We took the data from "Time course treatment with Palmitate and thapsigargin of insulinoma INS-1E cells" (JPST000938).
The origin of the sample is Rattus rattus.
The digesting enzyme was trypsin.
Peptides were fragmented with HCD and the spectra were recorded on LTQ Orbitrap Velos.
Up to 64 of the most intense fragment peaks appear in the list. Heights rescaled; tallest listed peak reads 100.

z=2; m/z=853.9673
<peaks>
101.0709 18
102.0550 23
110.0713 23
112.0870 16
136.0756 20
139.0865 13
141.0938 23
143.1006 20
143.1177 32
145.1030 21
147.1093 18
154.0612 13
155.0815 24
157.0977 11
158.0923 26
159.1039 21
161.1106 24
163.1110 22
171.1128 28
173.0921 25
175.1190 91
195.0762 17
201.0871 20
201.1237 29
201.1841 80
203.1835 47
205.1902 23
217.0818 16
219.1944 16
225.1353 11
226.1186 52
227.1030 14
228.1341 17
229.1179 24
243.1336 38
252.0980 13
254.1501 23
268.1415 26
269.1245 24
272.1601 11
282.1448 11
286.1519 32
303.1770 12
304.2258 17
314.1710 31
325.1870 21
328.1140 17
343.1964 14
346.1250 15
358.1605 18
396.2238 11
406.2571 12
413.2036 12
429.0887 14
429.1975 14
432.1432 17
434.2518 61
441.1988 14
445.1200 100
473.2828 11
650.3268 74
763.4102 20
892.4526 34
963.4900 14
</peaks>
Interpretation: (itraq8)-ETDLEAVATAVQR
Certainty: high
Runners-up: none close
Elemental formula: C65[13C]7H123N20[15N]O26
Error: +2.8 ppm
Bonds covered: 8 of 12
Neutral mass: 1705.920 Da
What each peak is: imm(Q) = 101.0709 | imm(E) = 102.0550 | imm(R-NH3) = 112.0870 | y1-NH3 = 158.0923 | y1 = 175.1190 | int. VAT-H2O = 254.1501 | int. VAT = 272.1601 | y2-NH3 = 286.1519 | y2 = 303.1770 | int. LEA = 314.1710 | int. AVAT = 343.1964 | int. DLE = 358.1605 | a1 = 406.2571 | int. DLEA = 429.1975 | b1 = 434.2518 | y4 = 473.2828 | b3 = 650.3268 | b4 = 763.4102 | b5 = 892.4526 | b6 = 963.4900